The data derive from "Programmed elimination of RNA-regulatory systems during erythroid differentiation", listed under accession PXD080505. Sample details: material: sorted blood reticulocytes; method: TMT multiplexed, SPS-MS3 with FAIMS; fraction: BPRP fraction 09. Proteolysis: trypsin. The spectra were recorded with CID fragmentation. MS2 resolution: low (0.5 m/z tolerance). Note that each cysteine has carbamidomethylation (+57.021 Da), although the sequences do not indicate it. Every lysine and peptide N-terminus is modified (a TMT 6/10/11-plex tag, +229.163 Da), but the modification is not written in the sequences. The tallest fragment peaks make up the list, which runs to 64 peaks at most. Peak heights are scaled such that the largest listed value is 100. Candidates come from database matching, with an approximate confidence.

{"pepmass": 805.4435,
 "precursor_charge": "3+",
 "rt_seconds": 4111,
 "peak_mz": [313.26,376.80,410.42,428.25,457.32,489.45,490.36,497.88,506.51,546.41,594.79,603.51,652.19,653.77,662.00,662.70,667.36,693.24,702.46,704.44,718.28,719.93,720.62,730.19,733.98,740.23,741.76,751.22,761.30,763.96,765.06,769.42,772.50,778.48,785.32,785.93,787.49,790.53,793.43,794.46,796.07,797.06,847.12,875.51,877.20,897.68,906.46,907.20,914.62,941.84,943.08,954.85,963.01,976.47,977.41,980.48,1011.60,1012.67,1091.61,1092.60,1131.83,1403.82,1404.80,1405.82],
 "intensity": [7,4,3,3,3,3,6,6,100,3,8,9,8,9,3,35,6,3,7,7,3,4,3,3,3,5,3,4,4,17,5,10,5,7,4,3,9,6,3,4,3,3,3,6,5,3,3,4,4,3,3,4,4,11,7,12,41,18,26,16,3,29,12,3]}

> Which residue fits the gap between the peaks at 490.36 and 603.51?
The separation is 113.15, consistent with leucine or isoleucine (L/I) at residue mass 113.08.

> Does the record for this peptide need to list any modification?
Yes. Mods: oxidation on M1.

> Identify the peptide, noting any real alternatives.
1) M[+15.9949]QFPQVDPSQPPLTINK (99%)

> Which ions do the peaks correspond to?
506.51 (y7(2+)), 1011.60 (y7), 662.70 (y10(2+)), 1403.82 (b10), 1091.61 (b7), 1012.67 (y7 iso1), 1092.60 (b7 iso1), 1404.80 (b10 iso1), 976.47 (b6), 769.42 (y12(2+)), 653.77 (y10-18(2+) or y10-17(2+)), 603.51 (y3), 594.79 (b8(2+)), 977.41 (b6 iso1), 704.44 (y4), 702.46 (b10(2+)), 490.36 (y2), 963.01 (b15(2+)), 914.62 (y6), 719.93 (y11(2+)), 906.46 (b14(2+))

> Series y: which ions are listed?
y2, y3, y4, y6, y7, y10, y11 and y12.

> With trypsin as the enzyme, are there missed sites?
No, none.

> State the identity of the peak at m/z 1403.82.
The signal at m/z 1403.82 is annotated b10: the first 10 residues (MQFPQVDPSQ), charge 1+.